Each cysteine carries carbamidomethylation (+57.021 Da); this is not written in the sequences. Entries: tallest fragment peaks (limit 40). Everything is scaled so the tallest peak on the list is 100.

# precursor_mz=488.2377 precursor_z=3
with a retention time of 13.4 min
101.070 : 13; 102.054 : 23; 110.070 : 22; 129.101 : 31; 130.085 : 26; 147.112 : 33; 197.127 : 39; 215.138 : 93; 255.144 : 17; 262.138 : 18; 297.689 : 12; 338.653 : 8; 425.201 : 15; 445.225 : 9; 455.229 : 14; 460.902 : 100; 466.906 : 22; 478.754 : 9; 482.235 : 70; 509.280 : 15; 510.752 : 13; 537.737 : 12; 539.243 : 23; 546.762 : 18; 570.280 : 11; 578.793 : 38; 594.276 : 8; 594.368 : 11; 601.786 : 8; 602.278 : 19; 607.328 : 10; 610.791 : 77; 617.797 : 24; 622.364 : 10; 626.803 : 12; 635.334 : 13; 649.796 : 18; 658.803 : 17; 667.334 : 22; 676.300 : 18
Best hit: EIQRIM(+15.99)HNYDK
How sure: 0.99
Monoisotopic mass: 1461.7034 Da | Intensity explained: 73% | Neutral mass: 1461.691 Da | Order not fixed by the main ion series: R4-M6
Annotated peaks: 101.070 is Imm-Q; 102.054 is a1; 110.070 is Imm-H; 129.101 is y1-H2O; 130.085 is y1-NH3; 147.112 is y1; 215.138 is a2; 255.144 is b4-H2O++; 262.138 is y2; 338.653 is y5++; 425.201 is y3; 445.225 is y10+++; 466.906 is p-CH4SO+++; 482.235 is p-H2O+++; 509.280 is b4-H2O; 510.752 is b8-H2O++; 539.243 is y4; 546.762 is y8++; 578.793 is y9-CH4SO++; 601.786 is y9-H2O++; 602.278 is y9-NH3++; 610.791 is y9++; 622.364 is b5-H2O; 635.334 is y10-CH4SO++; 649.796 is b10-H2O++; 658.803 is b10++; 667.334 is y10++; 676.300 is y5

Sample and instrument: Material from Homo sapiens was analysed. Proteolysis was carried out with trypsin. MS/MS fragmentation: HCD.